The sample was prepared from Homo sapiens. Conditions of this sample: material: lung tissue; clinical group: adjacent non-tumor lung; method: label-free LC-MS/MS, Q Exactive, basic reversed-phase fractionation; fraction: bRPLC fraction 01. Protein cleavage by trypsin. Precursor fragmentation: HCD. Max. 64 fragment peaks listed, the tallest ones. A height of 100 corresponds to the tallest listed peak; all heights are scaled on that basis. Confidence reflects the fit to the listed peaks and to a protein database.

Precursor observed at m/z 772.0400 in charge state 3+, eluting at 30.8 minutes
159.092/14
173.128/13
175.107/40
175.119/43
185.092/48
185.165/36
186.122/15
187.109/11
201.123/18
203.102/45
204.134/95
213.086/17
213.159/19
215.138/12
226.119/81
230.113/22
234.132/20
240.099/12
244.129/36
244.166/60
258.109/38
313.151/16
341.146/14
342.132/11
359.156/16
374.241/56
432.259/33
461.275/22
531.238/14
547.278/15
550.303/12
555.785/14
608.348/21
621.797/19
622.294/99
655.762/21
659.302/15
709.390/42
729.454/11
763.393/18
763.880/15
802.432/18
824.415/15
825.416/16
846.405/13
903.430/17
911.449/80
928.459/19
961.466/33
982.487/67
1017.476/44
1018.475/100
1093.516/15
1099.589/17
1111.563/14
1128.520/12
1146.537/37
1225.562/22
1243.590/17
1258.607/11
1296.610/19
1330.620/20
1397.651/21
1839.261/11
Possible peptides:
1) TTQETIDKTAN[+0.9840]QASDTFSGIGK (80%)
2) TTQETIDKTANQ[+0.9840]ASDTFSGIGK (20%)
Too few site-determining ions to place the modification firmly.
Organism: Homo sapiens
Fragment assignments (top candidate): a2 175.107, b2-H2O 185.092, y2-H2O 186.122, y2-NH3 187.109, b2 203.102, y2 204.134, b3-H2O 313.151, int TQE-H2O 341.146, int TQE 359.156, y4 374.241, y5 461.275, y11++ 555.785, y6 608.348, y7 709.390, y15++ 763.393, y8 824.415, y9 911.449, y10 982.487, y11-NH3 1093.516, y12 1225.562, y13 1296.610, y14 1397.651